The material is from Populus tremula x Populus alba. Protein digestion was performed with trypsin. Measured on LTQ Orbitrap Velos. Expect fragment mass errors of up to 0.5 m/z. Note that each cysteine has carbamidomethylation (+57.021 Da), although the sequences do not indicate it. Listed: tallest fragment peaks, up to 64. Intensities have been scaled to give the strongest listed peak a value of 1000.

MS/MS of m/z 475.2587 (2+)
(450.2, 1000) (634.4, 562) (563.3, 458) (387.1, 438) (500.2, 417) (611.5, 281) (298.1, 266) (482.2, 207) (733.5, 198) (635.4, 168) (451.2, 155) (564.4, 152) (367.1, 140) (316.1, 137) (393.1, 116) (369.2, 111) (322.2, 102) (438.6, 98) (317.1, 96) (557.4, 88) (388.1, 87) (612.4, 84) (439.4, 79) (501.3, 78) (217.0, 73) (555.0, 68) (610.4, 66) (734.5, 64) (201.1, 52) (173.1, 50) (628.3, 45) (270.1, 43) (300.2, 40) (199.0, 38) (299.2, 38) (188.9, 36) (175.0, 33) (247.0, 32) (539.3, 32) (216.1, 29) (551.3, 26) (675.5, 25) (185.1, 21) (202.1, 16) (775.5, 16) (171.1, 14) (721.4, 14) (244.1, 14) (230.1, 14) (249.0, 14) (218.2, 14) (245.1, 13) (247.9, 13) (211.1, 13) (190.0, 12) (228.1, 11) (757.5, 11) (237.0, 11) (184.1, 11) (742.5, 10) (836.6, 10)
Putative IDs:
- DTVAIGAFR (high)
Modifications: none
Calculated mass: 948.5029 Da
Precursor error: -0.0 ppm
Bond coverage: 7 of 8
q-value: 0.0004
Measured neutral mass: 948.503 Da
Order not shown by the fragments: D1-T2
Fragment annotation: {"450.2": "y4", "634.4": "y6", "563.3": "y5", "387.1": "b4", "500.2": "b5", "298.1": "b3-H2O", "482.2": "b5-H2O", "733.5": "y7", "635.4": "y6 iso1", "451.2": "y4 iso1", "564.4": "y5 iso1", "367.1": "y7++", "316.1": "b3", "393.1": "y3", "369.2": "b4-H2O", "322.2": "y2", "557.4": "b6", "388.1": "b4 iso1", "501.3": "b5 iso1", "217.0": "b2", "734.5": "y7 iso1", "628.3": "b7", "199.0": "b2-H2O", "188.9": "a2", "175.0": "y1", "539.3": "b6-H2O"}